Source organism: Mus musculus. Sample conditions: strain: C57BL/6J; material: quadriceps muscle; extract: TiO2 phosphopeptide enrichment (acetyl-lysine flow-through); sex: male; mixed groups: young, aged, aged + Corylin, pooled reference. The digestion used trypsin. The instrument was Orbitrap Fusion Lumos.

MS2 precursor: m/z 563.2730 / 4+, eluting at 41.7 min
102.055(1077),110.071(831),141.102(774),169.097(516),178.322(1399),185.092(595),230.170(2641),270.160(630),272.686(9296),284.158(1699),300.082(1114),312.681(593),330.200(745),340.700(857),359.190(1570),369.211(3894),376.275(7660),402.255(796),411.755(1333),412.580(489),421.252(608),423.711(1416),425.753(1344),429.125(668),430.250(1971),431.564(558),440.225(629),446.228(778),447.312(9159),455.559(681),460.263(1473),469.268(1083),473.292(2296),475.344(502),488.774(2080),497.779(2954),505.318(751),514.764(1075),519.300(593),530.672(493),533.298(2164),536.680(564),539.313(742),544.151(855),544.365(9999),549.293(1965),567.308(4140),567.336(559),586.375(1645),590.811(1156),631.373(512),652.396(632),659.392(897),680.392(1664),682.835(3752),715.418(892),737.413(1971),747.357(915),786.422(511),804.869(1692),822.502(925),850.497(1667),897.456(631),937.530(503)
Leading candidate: (tmt)-AEHLGLSGADS(ph)DEDPAK(tmt) [near certain]
Modified residues: a TMT 6/10/11-plex tag on the N-terminus, phosphorylation on S11 and a TMT 6/10/11-plex tag on K17
Formula: C86[13C]8H151N22[15N]2O37P
Calculated mass: 2249.0619 Da
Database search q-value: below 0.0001
Precursor neutral mass: 2249.063 Da
Residues whose order the peaks leave open: A1-E2, S11-E13
Matched peaks: immonium E (102.06), immonium H (110.07), PA-CO internal (141.10), PA internal (169.10), whole tag (230.17), y_3(2+) (272.69), b_3(2+) (284.16), y_4(2+) (330.20), b_4(2+) (340.70), b_5(2+) (369.21), y_1 (376.28), a_2 (402.26), HLGL internal (421.25), b_6(2+) (425.75), b_2 (430.25), y_2 (447.31), b_7-H2O(2+) (460.26), b_7(2+) (469.27), b_8-H2O(2+) (488.77), b_8(2+) (497.78), b_9(2+) (533.30), a_3 (539.31), y_3 (544.37), b_3-H2O (549.29), b_3 (567.31), b_10(2+) (590.81), a_4 (652.40), y_4 (659.39), b_4 (680.39), b_12-H3PO4(2+) (682.84), b_5 (737.41), b_13-H3PO4(2+) (747.36), b_14-H3PO4(2+) (804.87), a_6 (822.50), b_6 (850.50), b_7 (937.53)